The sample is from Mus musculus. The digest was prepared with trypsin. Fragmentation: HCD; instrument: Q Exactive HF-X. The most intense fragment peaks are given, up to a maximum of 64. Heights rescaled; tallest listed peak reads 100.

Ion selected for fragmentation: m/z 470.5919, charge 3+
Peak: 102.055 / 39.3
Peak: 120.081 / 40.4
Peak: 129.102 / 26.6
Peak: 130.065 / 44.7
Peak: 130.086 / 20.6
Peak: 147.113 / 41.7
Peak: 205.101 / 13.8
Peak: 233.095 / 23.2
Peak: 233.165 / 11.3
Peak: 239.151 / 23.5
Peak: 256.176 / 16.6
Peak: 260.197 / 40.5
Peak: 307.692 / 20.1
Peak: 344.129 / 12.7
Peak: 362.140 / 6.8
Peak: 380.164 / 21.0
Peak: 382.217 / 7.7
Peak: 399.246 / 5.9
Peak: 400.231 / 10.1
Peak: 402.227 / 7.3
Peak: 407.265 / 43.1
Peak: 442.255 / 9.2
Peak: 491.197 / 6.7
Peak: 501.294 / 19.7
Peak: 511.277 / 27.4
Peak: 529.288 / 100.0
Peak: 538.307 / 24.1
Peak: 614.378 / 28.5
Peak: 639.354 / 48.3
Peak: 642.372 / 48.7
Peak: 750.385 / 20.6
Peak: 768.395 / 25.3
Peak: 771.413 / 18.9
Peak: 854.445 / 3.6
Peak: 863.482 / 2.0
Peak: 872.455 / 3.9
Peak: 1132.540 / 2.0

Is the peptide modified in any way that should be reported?
No modifications to list.

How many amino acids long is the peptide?
It contains 11 residues.

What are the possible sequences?
* VRWSLETMFLK, probability 99%

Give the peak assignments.
102.055: immonium E, 120.081: immonium F, 129.102: y1-H2O, 130.086: y1-NH3, 147.113: y1, 205.101: int(TM-CO), 233.095: int(TM), 239.151: b2-NH3, 256.176: b2, 260.197: y2, 344.129: int(ETM-H2O), 362.140: int(ETM), 380.164: int(TMF), 407.265: y3, 442.255: b3, 501.294: a4, 511.277: b4-H2O, 529.288: b4, 538.307: y4, 614.378: a5, 639.354: y5, 642.372: b5, 750.385: y6-H2O, 768.395: y6, 771.413: b6, 854.445: b7-H2O, 872.455: b7

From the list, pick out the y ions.
y1, y2, y3, y4, y5 and y6.